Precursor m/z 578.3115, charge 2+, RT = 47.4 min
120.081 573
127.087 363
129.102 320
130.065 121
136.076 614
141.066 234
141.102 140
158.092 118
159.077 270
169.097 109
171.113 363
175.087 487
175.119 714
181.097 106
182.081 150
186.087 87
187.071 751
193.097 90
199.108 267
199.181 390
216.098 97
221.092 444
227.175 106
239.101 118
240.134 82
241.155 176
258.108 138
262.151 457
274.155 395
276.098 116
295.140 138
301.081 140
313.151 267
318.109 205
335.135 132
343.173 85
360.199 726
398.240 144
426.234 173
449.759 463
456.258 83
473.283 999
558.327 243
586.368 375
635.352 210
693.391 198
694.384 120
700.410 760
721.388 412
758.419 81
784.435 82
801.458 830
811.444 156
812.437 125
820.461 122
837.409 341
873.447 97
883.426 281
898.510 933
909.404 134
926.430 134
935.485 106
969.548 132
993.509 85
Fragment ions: 141.102 = internal-AP-CO | 158.092 = y1-NH3 | 159.077 = a2 | 169.097 = internal-AP | 171.113 = internal-LG | 175.119 = y1 | 181.097 = internal-PT-H2O | 186.087 = internal-GQ | 187.071 = b2 | 199.108 = internal-PT | 199.181 = internal-IL-CO | 216.098 = internal-TN | 227.175 = internal-IL | 258.108 = b3 | 295.140 = internal-PTN-H2O | 313.151 = internal-PTN | 343.173 = y3-NH3 | 360.199 = y3 | 398.240 = internal-NILG | 426.234 = internal-PTNI | 449.759 = y8++ | 456.258 = y4-NH3 | 473.283 = y4 | 586.368 = y5 | 700.410 = y6 | 784.435 = y7-NH3 | 801.458 = y7 | 898.510 = y8 | 969.548 = y9
Best match: ADAPTNILGQR
Match confidence: 99%
Molecular formula: C48H82N16O17 | Calculated monoisotopic mass: 1154.6044 Da | Error: +3.5 ppm | Intensity explained: 55% | Backbone bonds with an ion: 8 of 10

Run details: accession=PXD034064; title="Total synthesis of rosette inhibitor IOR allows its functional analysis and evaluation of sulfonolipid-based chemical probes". The peptides come from proteins digested with trypsin.